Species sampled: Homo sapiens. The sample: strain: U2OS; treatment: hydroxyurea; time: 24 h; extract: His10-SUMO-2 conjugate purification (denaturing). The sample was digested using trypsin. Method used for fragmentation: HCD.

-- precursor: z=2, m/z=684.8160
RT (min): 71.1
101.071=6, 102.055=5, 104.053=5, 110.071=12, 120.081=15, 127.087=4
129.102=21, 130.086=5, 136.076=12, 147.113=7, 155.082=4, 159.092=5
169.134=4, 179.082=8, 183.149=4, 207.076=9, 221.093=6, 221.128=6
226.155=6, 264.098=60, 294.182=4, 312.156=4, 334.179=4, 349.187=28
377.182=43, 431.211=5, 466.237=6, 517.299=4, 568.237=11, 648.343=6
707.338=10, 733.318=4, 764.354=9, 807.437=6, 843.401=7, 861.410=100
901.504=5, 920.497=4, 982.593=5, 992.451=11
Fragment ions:
mz,ion
147.113,y1
294.182,y2
707.338,y6
764.354,y7
861.410,y8
431.211,y8^2
992.451,y9
207.076,b1
264.098,b2
377.182,b3
129.102,y1-H2O
130.086,y1-NH3
843.401,y8-H2O
179.082,a1
349.187,a3
127.087,int PG-CO
155.082,int PG
568.237,int PGPSND
104.053,immonium M
120.081,immonium F
136.076,immonium Y
Best match: [+43.0058]-YGLMPGPSNDFK, probability 0.99
Elemental formula: C61H89N15O19S; Precursor mass error: -0.4 ppm; Intensity explained: 79%; Source protein: Zinc finger and BTB domain-containing protein 10 (ZBTB10, Q96DT7); Observed mass: 1367.617 Da; Stretches of unproven order: P7-D10